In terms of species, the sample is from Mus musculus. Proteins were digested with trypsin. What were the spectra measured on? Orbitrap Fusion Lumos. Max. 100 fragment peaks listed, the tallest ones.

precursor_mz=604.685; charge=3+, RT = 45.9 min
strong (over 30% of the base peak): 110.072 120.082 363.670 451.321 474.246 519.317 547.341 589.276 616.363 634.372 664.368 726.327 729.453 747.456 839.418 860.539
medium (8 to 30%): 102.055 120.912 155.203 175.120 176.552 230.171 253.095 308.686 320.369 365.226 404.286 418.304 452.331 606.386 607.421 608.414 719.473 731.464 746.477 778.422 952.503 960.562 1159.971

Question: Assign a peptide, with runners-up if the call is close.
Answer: (tmtpro)-LESLLIIHDANNR
Posterior probability: 99%

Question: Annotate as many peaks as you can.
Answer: 102.055 [imm. E], 110.072 [imm. H], 175.120 [y1], 253.095 [internal HD], 363.670 [y6++], 418.304 [b1], 474.246 [y4], 547.341 [b2], 589.276 [y5], 606.386 [a3], 616.363 [b3-H2O], 634.372 [b3], 726.327 [y6], 729.453 [b4-H2O], 747.456 [b4], 839.418 [y7], 860.539 [b5], 952.503 [y8]

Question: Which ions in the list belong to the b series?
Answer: b1, b2, b3, b4 and b5.

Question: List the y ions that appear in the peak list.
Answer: y1, y4, y5, y6, y7 and y8.

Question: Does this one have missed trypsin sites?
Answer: None were missed.